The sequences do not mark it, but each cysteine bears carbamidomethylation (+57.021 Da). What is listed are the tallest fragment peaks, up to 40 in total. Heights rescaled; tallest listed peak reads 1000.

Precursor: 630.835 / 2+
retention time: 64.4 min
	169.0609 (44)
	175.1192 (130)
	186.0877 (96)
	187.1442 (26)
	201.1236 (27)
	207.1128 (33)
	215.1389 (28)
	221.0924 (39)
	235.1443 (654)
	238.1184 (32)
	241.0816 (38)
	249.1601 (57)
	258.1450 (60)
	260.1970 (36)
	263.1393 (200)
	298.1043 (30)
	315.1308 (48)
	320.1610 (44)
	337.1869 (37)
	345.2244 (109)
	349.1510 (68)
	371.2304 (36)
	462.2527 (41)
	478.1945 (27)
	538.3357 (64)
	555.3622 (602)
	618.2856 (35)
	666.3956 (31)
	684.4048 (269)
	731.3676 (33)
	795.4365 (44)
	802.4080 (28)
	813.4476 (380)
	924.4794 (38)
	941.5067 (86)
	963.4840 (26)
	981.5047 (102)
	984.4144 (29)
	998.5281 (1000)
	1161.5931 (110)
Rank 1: VYGQEEPLGLR (99%)
Chemical formula: C56H89N15O18
Calculated monoisotopic mass: 1259.6510 Da
Intensity explained: 87%
Cleavages seen: 8 of 10
Observed mass: 1259.655 Da
Peak assignments: 998.5281 [y9]; 235.1443 [a2]; 555.3622 [y5]; 813.4476 [y7]; 684.4048 [y6]; 263.1393 [b2]; 175.1192 [y1]; 1161.5931 [y10]; 345.2244 [y3]; 981.5047 [y9-17]; 186.0877 [internal-GQ]; 941.5067 [y8]; 349.1510 [internal-YGQ]; 538.3357 [y5-17]; 315.1308 [internal-GQE]; 320.1610 [b3]; 795.4365 [y7-18]; 462.2527 [y8-18(2+)]; 221.0924 [internal-YG]; 924.4794 [y8-17]; 666.3956 [y6-18]; 478.1945 [internal-YGQE]

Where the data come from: Peptides were generated by digestion with trypsin. Tandem mass spectra were obtained on Q Exactive.